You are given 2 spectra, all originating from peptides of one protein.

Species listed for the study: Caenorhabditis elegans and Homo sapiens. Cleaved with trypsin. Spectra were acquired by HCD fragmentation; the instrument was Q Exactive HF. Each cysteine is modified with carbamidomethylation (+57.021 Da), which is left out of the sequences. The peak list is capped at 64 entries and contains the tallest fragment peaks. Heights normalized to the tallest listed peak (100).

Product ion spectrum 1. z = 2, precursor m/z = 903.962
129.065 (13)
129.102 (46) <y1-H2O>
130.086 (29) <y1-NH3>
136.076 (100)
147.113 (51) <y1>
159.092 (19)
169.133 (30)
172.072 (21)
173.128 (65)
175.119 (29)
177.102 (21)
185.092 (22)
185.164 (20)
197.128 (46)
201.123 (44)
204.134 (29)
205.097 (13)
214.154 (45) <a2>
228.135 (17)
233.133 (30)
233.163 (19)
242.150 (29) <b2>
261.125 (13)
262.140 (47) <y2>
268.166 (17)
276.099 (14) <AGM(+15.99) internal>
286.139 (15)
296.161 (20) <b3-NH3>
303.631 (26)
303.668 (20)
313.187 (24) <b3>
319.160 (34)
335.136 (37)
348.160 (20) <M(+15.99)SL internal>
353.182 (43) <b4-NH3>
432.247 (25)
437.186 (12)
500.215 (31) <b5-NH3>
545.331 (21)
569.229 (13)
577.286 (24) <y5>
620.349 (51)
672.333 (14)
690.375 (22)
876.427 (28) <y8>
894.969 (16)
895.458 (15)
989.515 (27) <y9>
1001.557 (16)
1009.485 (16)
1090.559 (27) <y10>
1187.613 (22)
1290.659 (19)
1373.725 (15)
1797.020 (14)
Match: QLAGM(+15.99)SLTIADLSEVDK, probability 0.99

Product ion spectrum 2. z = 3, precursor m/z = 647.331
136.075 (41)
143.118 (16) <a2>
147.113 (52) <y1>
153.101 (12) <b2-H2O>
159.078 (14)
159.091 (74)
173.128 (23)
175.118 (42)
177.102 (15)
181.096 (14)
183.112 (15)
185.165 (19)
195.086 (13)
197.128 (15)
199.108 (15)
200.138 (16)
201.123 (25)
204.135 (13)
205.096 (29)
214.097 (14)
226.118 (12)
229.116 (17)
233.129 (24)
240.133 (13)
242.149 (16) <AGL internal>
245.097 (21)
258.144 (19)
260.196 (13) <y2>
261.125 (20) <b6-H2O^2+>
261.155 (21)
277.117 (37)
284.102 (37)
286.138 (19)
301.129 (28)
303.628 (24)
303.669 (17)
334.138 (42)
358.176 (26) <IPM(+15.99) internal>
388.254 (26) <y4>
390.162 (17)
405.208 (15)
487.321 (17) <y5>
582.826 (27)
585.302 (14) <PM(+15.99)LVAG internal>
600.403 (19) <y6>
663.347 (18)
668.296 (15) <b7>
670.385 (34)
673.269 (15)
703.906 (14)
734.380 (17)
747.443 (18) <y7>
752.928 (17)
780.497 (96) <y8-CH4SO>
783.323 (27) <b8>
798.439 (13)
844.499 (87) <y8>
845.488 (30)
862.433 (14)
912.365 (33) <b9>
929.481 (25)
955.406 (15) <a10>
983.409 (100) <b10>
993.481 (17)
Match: LGHGSSEDEAIPM(+15.99)LVAGLK, probability 0.99

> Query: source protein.
E3 ubiquitin-protein ligase HERC2 (HERC2, O95714, Homo sapiens).